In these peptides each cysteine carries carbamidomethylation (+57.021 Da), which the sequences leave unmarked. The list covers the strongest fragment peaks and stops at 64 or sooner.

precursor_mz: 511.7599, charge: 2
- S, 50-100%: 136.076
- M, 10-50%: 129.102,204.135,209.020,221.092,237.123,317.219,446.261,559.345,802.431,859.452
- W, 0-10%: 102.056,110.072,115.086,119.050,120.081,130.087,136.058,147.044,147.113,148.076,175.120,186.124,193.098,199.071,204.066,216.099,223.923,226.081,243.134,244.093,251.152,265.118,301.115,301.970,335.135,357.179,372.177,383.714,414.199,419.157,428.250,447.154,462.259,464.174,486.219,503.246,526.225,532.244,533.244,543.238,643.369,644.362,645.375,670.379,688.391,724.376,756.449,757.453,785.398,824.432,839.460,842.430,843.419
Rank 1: YGNEIEIGK, 0.99
PTMs: none; Formula: C45H71N11O16; Calculated monoisotopic mass: 1021.5080 Da; Explained intensity: 74%; Bond coverage: 8 of 8; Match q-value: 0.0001; Neutral mass: 1021.505 Da
What each peak is:
mz,ion
102.06,imm(E)
129.10,y1-H2O
130.09,y1-NH3
136.08,imm(Y)
147.11,y1
186.12,y2-H2O
193.10,a2
204.14,y2
216.10,internal NE-CO
221.09,b2
226.08,internal NE-H2O
243.13,internal EI
244.09,internal NE
301.12,internal GNE
317.22,y3
335.14,b3
357.18,internal NEI
372.18,internal EIE
414.20,internal GNEI
428.25,y4-H2O
446.26,y4
447.15,b4-NH3
464.17,b4
486.22,internal NEIE
503.25,p-NH3++
559.35,y5
670.38,y6-H2O
688.39,y6
785.40,y7-NH3
802.43,y7
842.43,y8-NH3
859.45,y8

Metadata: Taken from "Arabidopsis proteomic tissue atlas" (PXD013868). Material from Arabidopsis thaliana was analysed. Conditions of this sample: strain: Columbia-0; genotype: wild type. Digestion was done with trypsin. Fragmentation was carried out by HCD, with Q Exactive HF as the instrument.